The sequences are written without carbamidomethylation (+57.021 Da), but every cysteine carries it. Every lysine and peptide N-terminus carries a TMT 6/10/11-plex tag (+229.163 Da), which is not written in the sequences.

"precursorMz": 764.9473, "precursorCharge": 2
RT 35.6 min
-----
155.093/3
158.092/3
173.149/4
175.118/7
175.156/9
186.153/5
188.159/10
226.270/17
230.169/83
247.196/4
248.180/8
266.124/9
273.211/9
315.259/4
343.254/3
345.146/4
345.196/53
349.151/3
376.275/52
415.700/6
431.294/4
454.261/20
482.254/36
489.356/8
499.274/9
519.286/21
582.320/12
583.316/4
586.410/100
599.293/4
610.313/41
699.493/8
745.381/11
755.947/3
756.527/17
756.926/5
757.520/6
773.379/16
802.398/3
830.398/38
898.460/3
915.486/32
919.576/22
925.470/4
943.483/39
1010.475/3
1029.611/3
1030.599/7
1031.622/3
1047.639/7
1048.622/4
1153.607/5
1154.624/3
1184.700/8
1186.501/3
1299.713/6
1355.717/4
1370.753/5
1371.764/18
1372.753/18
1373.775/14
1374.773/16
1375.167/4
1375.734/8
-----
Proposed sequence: DHQYGLPIK (0.99)
PTMs: only the fixed ones | Formula: C65[13C]8H115N15[15N]2O18 | Calculated monoisotopic mass: 1527.8815 Da | Explained intensity: 71% | Cleavages seen: 8 of 8 | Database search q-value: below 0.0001 | Source protein: Nucleolar protein 10 (NOL10, Q9BSC4) | Neutral mass: 1527.880 Da
Labelled peaks: 376.275 is y1+, 489.356 is y2+, 586.410 is y3+, 699.493 is y4+, 756.527 is y5+, 919.576 is y6+, 1047.639 is y7+, 1184.700 is y8+, 345.196 is b1+, 482.254 is b2+, 610.313 is b3+, 773.379 is b4+, 830.398 is b5+, 415.700 is b5++, 943.483 is b6+, 1153.607 is b8+, 1030.599 is y7-NH3+, 925.470 is b6-H2O+, 454.261 is a2+, 582.320 is a3+, 745.381 is a4+, 802.398 is a5+, 915.486 is a6+, 755.947 is parent-H2O++, 266.124 is internal HQ, 349.151 is internal QYG, 230.169 is cleaved tag

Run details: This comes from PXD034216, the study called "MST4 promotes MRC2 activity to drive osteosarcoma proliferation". Species of origin: Homo sapiens. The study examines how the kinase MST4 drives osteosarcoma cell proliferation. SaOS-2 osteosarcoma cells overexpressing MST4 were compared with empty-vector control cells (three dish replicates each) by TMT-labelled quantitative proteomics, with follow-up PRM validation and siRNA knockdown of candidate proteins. Recorded for this sample: strain: SaOS-2; material: osteosarcoma cells; tmt mix: MST4 overexpression and empty vector control, three replicates each. Digestion enzyme: trypsin. Spectra were acquired by HCD fragmentation; the instrument was Orbitrap Fusion.